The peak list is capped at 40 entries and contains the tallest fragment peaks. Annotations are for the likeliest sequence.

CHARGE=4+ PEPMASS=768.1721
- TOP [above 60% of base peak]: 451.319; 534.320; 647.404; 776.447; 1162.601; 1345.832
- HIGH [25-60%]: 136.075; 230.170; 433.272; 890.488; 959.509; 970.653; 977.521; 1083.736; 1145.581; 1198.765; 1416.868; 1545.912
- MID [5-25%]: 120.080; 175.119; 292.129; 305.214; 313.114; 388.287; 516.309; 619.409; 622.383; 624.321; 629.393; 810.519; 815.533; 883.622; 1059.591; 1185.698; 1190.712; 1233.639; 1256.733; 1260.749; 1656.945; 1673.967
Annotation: {"451.319": "y(1) +K(+304.21)", "883.622": "y(2) +K(+304.21)", "970.653": "y(3) +S", "1083.736": "y(4) +I", "1198.765": "y(5) +D", "1345.832": "y(6) +F", "1416.868": "y(7) +A", "1545.912": "y(8) +E", "1673.967": "y(9) +Q", "433.272": "b(1) +(+304.21)-Q", "534.320": "b(2) +T", "647.404": "b(3) +I", "776.447": "b(4) +E", "890.488": "b(5) +N", "977.521": "b(6) +S", "1162.601": "b(8) +QG", "1233.639": "b(9) +A", "1656.945": "y(9)-NH3", "516.309": "b(2)-H2O", "629.393": "b(3)-H2O", "959.509": "b(6)-H2O", "1145.581": "b(8)-NH3", "619.409": "a(3)", "292.129": "int. YQ", "120.080": "imm. F", "136.075": "imm. Y", "305.214": "cleaved tag"}
Sequence: (+304.21)-QTIENSQGAYQEAFDISK(+304.21)K(+304.21) 99%
Precursor mass error: -0.2 ppm
Matched intensity: 86%
Bonds covered: 17 of 18
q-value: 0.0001
Precursor neutral mass: 3068.659 Da

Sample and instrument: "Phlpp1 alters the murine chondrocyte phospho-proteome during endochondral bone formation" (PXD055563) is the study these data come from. Sampled organism(s): Mus musculus. Peptides were generated by digestion with trypsin. Instrument for these spectra: Orbitrap Fusion Lumos.